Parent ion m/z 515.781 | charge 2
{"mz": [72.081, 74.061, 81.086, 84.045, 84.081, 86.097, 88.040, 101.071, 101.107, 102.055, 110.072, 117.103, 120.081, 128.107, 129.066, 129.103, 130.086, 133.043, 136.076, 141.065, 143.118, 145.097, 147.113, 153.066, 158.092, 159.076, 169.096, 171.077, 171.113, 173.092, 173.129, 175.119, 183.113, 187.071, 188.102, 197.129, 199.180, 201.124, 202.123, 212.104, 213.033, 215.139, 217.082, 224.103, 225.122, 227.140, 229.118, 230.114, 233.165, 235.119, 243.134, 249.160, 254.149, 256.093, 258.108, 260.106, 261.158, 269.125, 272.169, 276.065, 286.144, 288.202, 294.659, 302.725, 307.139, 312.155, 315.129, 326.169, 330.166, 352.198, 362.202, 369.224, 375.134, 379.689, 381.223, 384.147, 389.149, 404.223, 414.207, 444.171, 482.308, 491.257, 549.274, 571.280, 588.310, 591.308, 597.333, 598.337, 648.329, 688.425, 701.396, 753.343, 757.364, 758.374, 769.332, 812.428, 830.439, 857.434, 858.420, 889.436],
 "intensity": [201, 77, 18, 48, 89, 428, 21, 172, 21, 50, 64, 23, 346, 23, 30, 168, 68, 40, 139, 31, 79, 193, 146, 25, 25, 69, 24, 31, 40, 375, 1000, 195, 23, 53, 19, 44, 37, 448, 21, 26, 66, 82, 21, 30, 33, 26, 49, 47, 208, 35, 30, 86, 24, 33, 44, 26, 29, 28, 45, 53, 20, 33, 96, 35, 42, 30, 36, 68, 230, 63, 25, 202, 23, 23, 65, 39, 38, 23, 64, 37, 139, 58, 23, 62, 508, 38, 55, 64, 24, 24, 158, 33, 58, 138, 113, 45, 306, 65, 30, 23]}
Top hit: TVELPSTQR
Confidence in the match: near certain, 99%
Formula: C43H75N13O16
Monoisotopic mass: 1029.5455 Da
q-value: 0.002
Source protein: Alcohol dehydrogenase 1 (adh-1, Q17334)
Location: 2-10
Species: Caenorhabditis elegans
Precursor neutral mass: 1029.547 Da
Order not fixed by the main ion series: T1-V2, T7-Q8
Fragment matches: 175.12 y1+ +R, 404.22 y3+ +TQ, 491.26 y4+ +S, 588.31 y5+ +P, 294.66 y5++, 701.40 y6+ +L, 830.44 y7+ +E, 201.12 b2+ +TV, 330.17 b3+ +E, 158.09 y1-NH3+, 571.28 y5-NH3+, 286.14 y5-NH3++, 812.43 y7-H2O+, 183.11 b2-H2O+, 312.16 b3-H2O+, 74.06 a1+, 173.13 a2+, 212.10 int TQ-H2O, 215.14 int EL-CO, 225.12 int EL-H2O, 229.12 int VE, 230.11 int TQ, 243.13 int EL, 72.08 imm V, 84.05 imm E-H2O, 86.10 imm L/I, 101.07 imm Q, 102.06 imm E
Likely also present: TAVC[Carbamidomethyl]DIPPR/2 at m/z 514.76, with 173.09 b2+, 272.17 y2+, 369.22 y3+, 482.31 y4+, 597.33 y5+, 757.36 y6+

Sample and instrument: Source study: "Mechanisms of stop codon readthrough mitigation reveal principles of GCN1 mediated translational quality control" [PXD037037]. The study covers Caenorhabditis elegans and Homo sapiens. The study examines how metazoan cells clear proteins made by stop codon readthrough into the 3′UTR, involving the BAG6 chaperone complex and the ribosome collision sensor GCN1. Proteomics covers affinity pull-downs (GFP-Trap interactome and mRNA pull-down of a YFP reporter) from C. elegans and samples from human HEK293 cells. The proteins had been digested by trypsin. Measured on Q Exactive HF (HCD).